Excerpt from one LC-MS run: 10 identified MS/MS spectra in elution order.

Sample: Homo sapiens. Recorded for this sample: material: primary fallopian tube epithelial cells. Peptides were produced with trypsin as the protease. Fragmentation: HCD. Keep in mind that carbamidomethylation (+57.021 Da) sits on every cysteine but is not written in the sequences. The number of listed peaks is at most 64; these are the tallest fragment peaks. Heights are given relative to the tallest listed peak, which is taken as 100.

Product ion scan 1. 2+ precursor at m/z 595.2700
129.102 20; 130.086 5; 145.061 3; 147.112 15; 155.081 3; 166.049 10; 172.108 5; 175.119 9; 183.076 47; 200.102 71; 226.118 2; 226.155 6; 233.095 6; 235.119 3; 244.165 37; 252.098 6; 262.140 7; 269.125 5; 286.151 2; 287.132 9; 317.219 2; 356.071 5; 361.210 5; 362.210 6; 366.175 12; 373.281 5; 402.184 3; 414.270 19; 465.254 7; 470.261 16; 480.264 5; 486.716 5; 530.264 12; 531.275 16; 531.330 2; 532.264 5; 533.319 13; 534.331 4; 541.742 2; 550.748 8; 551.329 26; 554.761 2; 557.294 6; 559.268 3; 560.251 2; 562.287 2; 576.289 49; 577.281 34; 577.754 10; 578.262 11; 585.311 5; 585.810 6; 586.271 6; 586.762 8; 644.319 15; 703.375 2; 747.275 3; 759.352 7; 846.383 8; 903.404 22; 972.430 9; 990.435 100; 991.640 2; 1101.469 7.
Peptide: AQSGSDSSPEPK
Confidence: 99%
Monoisotopic mass: 1188.5259 Da; Protein match: Serine/arginine repetitive matrix protein 2 (SRRM2, Q9UQ35); Taxon: Homo sapiens
Assignments: 129.102 is y1-H2O, 130.086 is y1-NH3, 145.061 is int(SG), 147.112 is y1, 172.108 is a2, 183.076 is b2-NH3, 200.102 is b2, 226.155 is y2-H2O, 244.165 is y2, 269.125 is b3-H2O, 287.132 is b3, 470.261 is y4, 486.716 is y10-H2O^2, 550.748 is y11-H2O^2, 557.294 is y5, 644.319 is y6, 759.352 is y7, 846.383 is y8, 903.404 is y9, 972.430 is y10-H2O, 990.435 is y10, 1101.469 is y11-NH3

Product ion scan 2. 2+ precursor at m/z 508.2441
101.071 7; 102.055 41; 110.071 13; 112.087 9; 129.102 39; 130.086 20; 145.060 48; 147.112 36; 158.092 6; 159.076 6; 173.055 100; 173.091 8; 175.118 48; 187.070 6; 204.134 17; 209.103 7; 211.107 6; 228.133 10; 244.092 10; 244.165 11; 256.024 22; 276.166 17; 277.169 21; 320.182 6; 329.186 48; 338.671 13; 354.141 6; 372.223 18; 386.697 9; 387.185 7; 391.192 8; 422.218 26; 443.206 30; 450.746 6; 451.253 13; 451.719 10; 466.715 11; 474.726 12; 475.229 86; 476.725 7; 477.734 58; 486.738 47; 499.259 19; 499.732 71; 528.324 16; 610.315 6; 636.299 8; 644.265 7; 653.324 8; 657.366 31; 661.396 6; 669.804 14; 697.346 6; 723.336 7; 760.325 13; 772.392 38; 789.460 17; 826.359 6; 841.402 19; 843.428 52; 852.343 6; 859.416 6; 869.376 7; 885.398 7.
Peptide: [+43.0058]-EADERPAGK
Confidence: 99%
Monoisotopic mass: 1014.4730 Da; Protein match: Myoferlin (MYOF, Q9NZM1); Taxon: Homo sapiens
Assignments: 102.055 is immonium E, 112.087 is immonium R-NH3, 129.102 is y1-H2O, 130.086 is y1-NH3, 145.060 is a1, 147.112 is y1, 159.076 is int(AD-CO), 173.055 is b1, 187.070 is int(AD), 204.134 is y2, 244.092 is b2, 320.182 is y6-H2O^2, 329.186 is y6^2, 372.223 is y4, 386.697 is y7^2, 422.218 is y8^2, 499.732 is prec-NH3^2, 528.324 is y5, 644.265 is b5, 657.366 is y6, 772.392 is y7, 843.428 is y8, 852.343 is b8-NH3, 869.376 is b8

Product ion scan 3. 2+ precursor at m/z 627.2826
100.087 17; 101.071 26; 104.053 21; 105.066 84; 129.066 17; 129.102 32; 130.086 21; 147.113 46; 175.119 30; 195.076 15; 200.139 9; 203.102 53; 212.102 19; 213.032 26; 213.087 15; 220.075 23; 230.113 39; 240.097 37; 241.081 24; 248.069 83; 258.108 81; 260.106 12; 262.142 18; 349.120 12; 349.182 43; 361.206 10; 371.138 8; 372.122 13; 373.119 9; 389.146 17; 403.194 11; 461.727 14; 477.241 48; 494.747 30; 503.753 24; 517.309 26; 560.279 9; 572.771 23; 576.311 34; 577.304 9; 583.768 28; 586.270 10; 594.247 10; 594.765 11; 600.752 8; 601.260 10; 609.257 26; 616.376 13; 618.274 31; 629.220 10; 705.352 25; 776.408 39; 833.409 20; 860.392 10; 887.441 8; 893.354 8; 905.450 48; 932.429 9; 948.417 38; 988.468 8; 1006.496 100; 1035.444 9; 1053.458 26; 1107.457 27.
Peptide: SCTECVRVDK
Confidence: 99%
Monoisotopic mass: 1252.5540 Da; Protein match: Integrin beta-4 (ITGB4, P16144); Taxon: Homo sapiens
Assignments: 129.102 is y1-H2O, 130.086 is y1-NH3, 147.113 is y1, 220.075 is a2, 248.069 is b2, 262.142 is y2, 349.120 is b3, 361.206 is y3, 371.138 is int(ECV-H2O), 389.146 is int(ECV), 494.747 is y8-H2O^2, 503.753 is y8^2, 517.309 is y4, 583.768 is y9^2, 616.376 is y5, 618.274 is prec-H2O^2, 776.408 is y6, 887.441 is y7-H2O, 893.354 is b7, 905.450 is y7, 1006.496 is y8, 1107.457 is b9

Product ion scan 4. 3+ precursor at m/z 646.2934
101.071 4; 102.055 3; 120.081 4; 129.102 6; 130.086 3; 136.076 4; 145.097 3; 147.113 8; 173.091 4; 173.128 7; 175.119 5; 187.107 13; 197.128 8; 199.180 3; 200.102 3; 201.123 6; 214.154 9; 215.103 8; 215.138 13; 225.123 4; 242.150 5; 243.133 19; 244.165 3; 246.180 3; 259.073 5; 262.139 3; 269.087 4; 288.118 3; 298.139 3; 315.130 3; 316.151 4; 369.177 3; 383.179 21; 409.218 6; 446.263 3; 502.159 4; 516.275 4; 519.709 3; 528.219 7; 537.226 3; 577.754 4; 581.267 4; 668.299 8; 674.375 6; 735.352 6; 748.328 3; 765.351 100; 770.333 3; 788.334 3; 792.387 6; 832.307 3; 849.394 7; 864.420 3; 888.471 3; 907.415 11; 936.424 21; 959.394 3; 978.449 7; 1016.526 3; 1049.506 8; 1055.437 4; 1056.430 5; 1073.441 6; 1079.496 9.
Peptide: QISGTDGEGNNVPSGDFSR
Confidence: 99%
Monoisotopic mass: 1935.8559 Da; Protein match: Laminin subunit alpha-3 (LAMA3, Q16787); Taxon: Homo sapiens
Assignments: 101.071 is a1, 102.055 is immonium E, 120.081 is immonium F, 173.128 is int(IS-CO), 175.119 is y1, 197.128 is int(VP), 201.123 is int(IS), 214.154 is a2, 225.123 is b2-NH3, 242.150 is b2, 369.177 is b4-NH3, 383.179 is y7^2, 409.218 is y3, 581.267 is y5, 668.299 is y6, 748.328 is y7-NH3, 765.351 is y7, 770.333 is b8-H2O, 788.334 is b8, 864.420 is y8, 1055.437 is b11-H2O, 1056.430 is b11-NH3, 1073.441 is b11

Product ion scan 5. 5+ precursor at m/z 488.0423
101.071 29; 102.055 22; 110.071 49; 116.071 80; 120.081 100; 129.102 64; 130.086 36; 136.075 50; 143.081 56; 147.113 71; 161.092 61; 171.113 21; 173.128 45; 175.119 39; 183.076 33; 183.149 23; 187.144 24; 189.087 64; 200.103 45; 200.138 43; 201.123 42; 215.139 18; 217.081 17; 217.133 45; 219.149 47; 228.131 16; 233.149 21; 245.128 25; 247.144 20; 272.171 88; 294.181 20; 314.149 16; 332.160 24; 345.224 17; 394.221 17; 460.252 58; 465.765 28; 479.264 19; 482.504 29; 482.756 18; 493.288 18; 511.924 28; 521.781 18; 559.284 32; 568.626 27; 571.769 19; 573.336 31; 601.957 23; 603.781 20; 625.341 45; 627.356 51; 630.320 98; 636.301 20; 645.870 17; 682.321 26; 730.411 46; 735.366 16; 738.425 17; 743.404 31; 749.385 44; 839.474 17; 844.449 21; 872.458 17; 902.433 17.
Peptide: STPFSIPSHHSDTPTTLASHSTK
Confidence: 90%
Monoisotopic mass: 2435.1717 Da; Protein match: Mucin-1 (MUC1, P15941); Taxon: Homo sapiens
Assignments: 110.071 is immonium H, 116.071 is y2-NH3^2, 120.081 is immonium F, 129.102 is y1-H2O, 130.086 is y1-NH3, 147.113 is y1, 161.092 is a2, 189.087 is b2, 314.149 is int(PFS-H2O), 332.160 is int(PFS), 521.781 is y10^2, 559.284 is y5, 601.957 is y17^3, 630.320 is y6, 743.404 is y7, 844.449 is y8, 902.433 is y17^2

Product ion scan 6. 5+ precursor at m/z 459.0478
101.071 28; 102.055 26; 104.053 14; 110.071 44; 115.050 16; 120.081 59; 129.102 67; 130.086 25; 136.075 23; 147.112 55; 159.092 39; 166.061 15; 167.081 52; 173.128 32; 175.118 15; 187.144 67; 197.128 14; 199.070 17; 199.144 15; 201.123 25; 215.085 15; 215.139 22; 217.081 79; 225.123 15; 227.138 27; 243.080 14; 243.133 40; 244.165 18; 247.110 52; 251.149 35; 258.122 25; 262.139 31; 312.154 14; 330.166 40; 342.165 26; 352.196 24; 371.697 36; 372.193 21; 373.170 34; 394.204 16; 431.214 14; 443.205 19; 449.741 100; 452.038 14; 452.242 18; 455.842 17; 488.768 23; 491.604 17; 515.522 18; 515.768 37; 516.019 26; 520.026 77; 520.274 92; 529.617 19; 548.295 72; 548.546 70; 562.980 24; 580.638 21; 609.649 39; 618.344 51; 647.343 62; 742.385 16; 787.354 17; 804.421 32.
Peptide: TIHLSSIRPPRLEGENTQDK
Confidence: 90%
Monoisotopic mass: 2290.2030 Da; Protein match: Staphylococcal nuclease domain-containing protein 1 (SND1, Q7KZF4); Taxon: Homo sapiens
Assignments: 101.071 is immonium Q, 102.055 is immonium E, 110.071 is immonium H, 129.102 is y1-H2O, 130.086 is y1-NH3, 147.112 is y1, 187.144 is a2, 197.128 is b2-H2O, 215.139 is b2, 262.139 is y2, 352.196 is b3, 373.170 is y3-NH3, 562.980 is b15^3, 580.638 is y15^3, 609.649 is y16^3, 647.343 is y17^3

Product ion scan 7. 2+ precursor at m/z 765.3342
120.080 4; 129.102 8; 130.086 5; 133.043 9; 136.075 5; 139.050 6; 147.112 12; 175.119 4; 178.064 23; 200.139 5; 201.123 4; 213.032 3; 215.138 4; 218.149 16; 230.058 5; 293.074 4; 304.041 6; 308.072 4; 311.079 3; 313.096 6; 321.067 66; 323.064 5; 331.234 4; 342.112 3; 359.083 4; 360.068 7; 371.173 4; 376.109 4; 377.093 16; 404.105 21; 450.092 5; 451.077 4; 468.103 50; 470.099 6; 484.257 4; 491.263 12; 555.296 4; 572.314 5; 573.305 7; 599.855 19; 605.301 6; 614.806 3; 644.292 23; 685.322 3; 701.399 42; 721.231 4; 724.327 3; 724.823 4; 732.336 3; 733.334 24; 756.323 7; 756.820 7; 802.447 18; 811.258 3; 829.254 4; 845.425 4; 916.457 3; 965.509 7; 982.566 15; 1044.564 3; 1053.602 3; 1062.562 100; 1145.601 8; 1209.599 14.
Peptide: CCM[+15.9949]PYTPICIAK
Confidence: 99%
Monoisotopic mass: 1528.6547 Da; Protein match: Xaa-Pro aminopeptidase 1 (XPNPEP1, Q9NQW7); Taxon: Homo sapiens
Assignments: 129.102 is y1-H2O, 130.086 is y1-NH3, 133.043 is a1, 136.075 is immonium Y, 147.112 is y1, 200.139 is y2-H2O, 201.123 is y2-NH3, 218.149 is y2, 293.074 is a2, 308.072 is int(CM[+15.9949]), 321.067 is b2, 331.234 is y3, 371.173 is int(PIC), 404.105 is b3-CH4SO, 450.092 is b3-H2O, 468.103 is b3, 484.257 is int(PICI), 491.263 is y4, 555.296 is int(PICIA), 573.305 is y10-CH4SO^2, 605.301 is y10^2, 685.322 is y11^2, 701.399 is y6, 732.336 is int(PYTPIC), 733.334 is prec-CH4SO^2, 756.323 is prec-H2O^2, 756.820 is prec-NH3^2, 802.447 is y7, 811.258 is b6-H2O, 965.509 is y8, 1062.562 is y9, 1145.601 is y10-CH4SO, 1209.599 is y10

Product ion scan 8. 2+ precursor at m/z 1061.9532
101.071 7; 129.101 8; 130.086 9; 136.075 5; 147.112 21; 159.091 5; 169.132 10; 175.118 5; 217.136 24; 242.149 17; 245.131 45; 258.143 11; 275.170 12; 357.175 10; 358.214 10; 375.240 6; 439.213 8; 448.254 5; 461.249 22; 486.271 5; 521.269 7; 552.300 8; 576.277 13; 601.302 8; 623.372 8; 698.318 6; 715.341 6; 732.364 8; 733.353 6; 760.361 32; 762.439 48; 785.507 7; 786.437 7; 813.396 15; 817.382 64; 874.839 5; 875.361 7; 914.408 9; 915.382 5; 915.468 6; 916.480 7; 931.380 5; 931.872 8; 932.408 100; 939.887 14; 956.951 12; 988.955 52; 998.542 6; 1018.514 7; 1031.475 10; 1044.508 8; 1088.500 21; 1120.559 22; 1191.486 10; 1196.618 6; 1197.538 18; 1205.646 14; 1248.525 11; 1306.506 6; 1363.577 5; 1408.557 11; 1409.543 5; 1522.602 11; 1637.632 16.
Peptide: LMLQDNCCGVN[+0.9840]GPSDWQK
Confidence: 99%
Monoisotopic mass: 2121.8918 Da; Protein match: Uroplakin-1b (UPK1B, O75841); Taxon: Homo sapiens
Assignments: 101.071 is immonium Q, 129.101 is y1-H2O, 130.086 is y1-NH3, 147.112 is y1, 159.091 is immonium W, 217.136 is a2, 242.149 is int(LQ), 245.131 is b2, 258.143 is y2-NH3, 275.170 is y2, 357.175 is int(LQD), 358.214 is b3, 461.249 is y3, 486.271 is b4, 576.277 is y4, 601.302 is b5, 698.318 is b6-NH3, 715.341 is b6, 760.361 is y6, 817.382 is y7, 874.839 is y15-NH3^2, 915.382 is y8-NH3, 931.380 is y16-NH3^2, 932.408 is y8, 939.887 is y16^2, 1031.475 is y9, 1088.500 is y10, 1191.486 is b10, 1248.525 is y11, 1306.506 is b11, 1408.557 is y12, 1522.602 is y13, 1637.632 is y14

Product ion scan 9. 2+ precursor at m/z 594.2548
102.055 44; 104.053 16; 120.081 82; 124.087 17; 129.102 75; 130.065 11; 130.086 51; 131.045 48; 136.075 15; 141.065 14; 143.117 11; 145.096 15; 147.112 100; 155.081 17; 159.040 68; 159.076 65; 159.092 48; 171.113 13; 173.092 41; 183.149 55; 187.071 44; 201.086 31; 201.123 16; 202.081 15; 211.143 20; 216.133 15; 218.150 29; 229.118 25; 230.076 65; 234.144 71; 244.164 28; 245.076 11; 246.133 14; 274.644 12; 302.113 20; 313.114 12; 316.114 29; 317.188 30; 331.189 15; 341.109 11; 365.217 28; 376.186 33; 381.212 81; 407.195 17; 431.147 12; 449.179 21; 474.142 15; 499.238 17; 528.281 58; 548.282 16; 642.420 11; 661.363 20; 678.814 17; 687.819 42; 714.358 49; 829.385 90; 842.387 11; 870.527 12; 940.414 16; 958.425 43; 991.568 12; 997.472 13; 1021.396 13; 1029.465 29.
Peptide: [+43.0058]-DAEDWFFSK
Confidence: 99%
Monoisotopic mass: 1186.4931 Da; Protein match: Keratin, type I cytoskeletal 17 (KRT17, Q04695); Taxon: Homo sapiens
Assignments: 102.055 is immonium E, 120.081 is immonium F, 129.102 is y1-H2O, 130.086 is y1-NH3, 131.045 is a1, 147.112 is y1, 159.040 is b1, 159.092 is immonium W, 173.092 is int(AE-CO), 201.086 is int(AE), 202.081 is a2, 216.133 is y2-H2O, 230.076 is b2, 234.144 is y2, 245.076 is int(ED), 302.113 is int(DW), 316.114 is int(AED), 341.109 is b3-H2O, 381.212 is y3, 449.179 is int(DWF), 474.142 is b4, 528.281 is y4, 714.358 is y5, 829.385 is y6, 940.414 is y7-H2O, 958.425 is y7, 1029.465 is y8

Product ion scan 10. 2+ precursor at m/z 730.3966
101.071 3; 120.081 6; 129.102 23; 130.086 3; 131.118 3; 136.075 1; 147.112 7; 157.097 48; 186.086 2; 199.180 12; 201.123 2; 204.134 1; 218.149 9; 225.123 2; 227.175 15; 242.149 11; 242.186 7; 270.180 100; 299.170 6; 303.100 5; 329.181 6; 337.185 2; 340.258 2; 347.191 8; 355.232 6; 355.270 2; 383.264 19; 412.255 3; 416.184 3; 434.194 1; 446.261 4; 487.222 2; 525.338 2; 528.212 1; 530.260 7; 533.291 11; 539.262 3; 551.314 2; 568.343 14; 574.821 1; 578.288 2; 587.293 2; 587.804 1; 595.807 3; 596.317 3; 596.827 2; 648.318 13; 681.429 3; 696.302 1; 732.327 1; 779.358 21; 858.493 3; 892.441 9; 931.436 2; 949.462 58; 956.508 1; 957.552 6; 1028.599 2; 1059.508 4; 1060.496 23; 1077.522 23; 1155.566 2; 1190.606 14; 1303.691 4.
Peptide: [+43.0058]-LLLQGLMDSVEAK
Confidence: 99%
Monoisotopic mass: 1458.7752 Da; Protein match: Proteasome adapter and scaffold protein ECM29 (ECPAS, Q5VYK3); Taxon: Homo sapiens
Assignments: 101.071 is immonium Q, 129.102 is a1, 130.086 is y1-NH3, 147.112 is y1, 157.097 is b1, 186.086 is int(QG), 199.180 is int(LL-CO), 201.123 is y2-NH3, 218.149 is y2, 227.175 is int(LL), 242.149 is int(LQ), 242.186 is a2, 270.180 is b2, 299.170 is int(LQG), 329.181 is y3-H2O, 347.191 is y3, 355.232 is int(LLQ), 355.270 is a3, 383.264 is b3, 412.255 is int(LLQG), 446.261 is y4, 530.260 is y10-H2O^2, 533.291 is y5, 539.262 is y10^2, 551.314 is b5-NH3, 568.343 is b5, 587.293 is y11-NH3^2, 595.807 is y11^2, 648.318 is y6, 681.429 is b6, 779.358 is y7, 892.441 is y8, 949.462 is y9, 1059.508 is y10-H2O, 1060.496 is y10-NH3, 1077.522 is y10, 1190.606 is y11, 1303.691 is y12